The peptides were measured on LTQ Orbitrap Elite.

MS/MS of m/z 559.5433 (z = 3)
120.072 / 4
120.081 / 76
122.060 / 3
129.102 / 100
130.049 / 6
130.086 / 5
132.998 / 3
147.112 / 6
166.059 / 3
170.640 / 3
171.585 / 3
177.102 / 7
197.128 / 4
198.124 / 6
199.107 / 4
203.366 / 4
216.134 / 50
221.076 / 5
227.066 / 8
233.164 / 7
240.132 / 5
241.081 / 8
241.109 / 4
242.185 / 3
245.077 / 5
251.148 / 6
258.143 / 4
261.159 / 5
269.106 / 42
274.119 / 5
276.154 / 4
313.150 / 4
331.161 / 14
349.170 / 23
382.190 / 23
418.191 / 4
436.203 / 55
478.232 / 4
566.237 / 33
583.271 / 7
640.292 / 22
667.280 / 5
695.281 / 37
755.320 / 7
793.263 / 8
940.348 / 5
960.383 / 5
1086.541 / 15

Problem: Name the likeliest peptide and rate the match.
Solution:
* MHIS(ph)DEEDGFSKDS	0.99

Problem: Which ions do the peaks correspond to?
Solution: 120.081 F immonium, 198.124 int. SK-H2O, 216.134 int. SK, 221.076 y2, 227.066 int. DE-H2O, 241.109 a2, 245.077 int. DE, 251.148 int. HI, 269.106 b2, 331.161 y3-H2O, 349.170 y3, 382.190 b3, 418.191 y4-H2O, 436.203 y4, 478.232 int. FSKD, 566.237 b5-H3PO4, 583.271 y5, 640.292 y6, 695.281 b6-H3PO4, 755.320 y7, 793.263 b6